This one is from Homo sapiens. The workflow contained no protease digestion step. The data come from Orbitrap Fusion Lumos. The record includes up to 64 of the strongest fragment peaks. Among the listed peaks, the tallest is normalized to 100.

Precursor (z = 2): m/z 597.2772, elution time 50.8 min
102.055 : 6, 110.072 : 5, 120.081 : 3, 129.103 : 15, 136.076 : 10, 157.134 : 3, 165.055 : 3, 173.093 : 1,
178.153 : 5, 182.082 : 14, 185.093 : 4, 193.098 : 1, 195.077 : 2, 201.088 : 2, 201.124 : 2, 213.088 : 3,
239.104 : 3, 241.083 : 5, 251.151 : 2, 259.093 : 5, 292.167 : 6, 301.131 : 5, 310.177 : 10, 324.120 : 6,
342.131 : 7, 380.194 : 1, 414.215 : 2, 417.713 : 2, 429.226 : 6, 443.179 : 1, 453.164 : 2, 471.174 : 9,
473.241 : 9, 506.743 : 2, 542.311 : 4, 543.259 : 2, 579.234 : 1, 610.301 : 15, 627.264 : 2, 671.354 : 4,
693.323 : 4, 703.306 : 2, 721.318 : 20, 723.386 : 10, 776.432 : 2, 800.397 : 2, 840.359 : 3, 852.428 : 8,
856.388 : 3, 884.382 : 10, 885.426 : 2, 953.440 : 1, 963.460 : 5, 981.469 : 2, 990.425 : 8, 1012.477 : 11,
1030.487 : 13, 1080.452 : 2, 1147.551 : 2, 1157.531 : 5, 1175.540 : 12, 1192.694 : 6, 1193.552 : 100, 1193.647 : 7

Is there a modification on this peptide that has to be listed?
Yes, the following: cyclisation to pyroglutamate on the N-terminus.

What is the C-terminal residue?
Tyrosine, i.e. Y.

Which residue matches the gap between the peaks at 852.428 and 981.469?
gap=129.041; residue=glutamate (E); residue mass=129.043

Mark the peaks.
- imm(E), 102.055
- imm(H), 110.072
- imm(Y), 136.076
- y1, 182.082
- a2, 185.093
- b2-H2O, 195.077
- b2, 213.088
- y2-H2O, 292.167
- y2, 310.177
- b3-H2O, 324.120
- b3, 342.131
- internal ELH, 380.194
- internal LHY, 414.215
- y6-H2O++, 417.713
- internal HYK, 429.226
- a4, 443.179
- b4-H2O, 453.164
- b4, 471.174
- y3, 473.241
- b8++, 506.743
- internal LHYK, 542.311
- internal ELHY, 543.259
- y4, 610.301
- a6, 693.323
- b6-H2O, 703.306
- b6, 721.318
- y5, 723.386
- y6, 852.428
- a7, 856.388
- b7, 884.382
- y7-H2O, 963.460
- y7, 981.469
- b8, 1012.477
- precursor, 1193.552

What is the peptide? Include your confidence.
[Gln->pyro-Glu]-QTEELHYKY [0.99]

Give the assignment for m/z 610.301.
m/z 610.301 is assigned as y4, that is, the last 4 residues (HYKY), charge 1+.

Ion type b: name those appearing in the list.
b2, b3, b4, b6, b7 and b8.